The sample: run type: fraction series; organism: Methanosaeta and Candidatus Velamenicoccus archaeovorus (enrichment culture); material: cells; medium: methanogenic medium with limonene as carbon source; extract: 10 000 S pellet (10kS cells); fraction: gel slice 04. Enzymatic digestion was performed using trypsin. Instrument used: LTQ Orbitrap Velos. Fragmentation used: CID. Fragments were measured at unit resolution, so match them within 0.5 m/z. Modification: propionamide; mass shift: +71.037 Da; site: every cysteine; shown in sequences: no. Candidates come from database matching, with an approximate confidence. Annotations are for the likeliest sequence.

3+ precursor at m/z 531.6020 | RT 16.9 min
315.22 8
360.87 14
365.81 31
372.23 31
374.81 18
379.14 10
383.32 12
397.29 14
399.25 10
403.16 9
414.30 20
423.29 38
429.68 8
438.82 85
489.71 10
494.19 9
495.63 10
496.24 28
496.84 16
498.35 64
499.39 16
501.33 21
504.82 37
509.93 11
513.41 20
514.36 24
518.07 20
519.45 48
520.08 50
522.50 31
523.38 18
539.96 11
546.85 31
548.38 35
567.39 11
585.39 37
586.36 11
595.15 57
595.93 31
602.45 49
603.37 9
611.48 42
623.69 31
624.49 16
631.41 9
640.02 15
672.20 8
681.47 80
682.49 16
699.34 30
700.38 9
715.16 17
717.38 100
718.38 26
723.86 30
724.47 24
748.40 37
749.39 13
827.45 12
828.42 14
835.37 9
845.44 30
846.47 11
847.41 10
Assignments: 315.22: y3 +PAK, 372.23: y4 +G, 501.33: y5 +E, 717.38: y7 +DT, 845.44: y8 +Q, 423.29: y8²⁺, 504.82: y9²⁺ +Y, 548.38: y10²⁺ +S, 399.25: b4, 498.35: b5 +V, 585.39: b6 +S, 748.40: b7 +Y, 374.81: b7²⁺, 438.82: b8²⁺ +Q, 546.85: b10²⁺ +DT, 611.48: b11²⁺ +E, 640.02: b12²⁺ +G, 723.86: b14²⁺ +PA, 567.39: b6-H2O, 602.45: y6 or b11-H2O²⁺, 499.39: b5+i, 586.36: b6+i, 718.38: y7+i, 749.39: b7+i, 846.47: y8+i
Candidates, best first:
1. KQAAVSYQDTEGPAK (prob. 0.99)
Modified residues: none
Elemental formula: C68H109N19O25
Calculated mass: 1591.7842 Da
Intensity explained: 50%
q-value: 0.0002
Observed mass: 1591.784 Da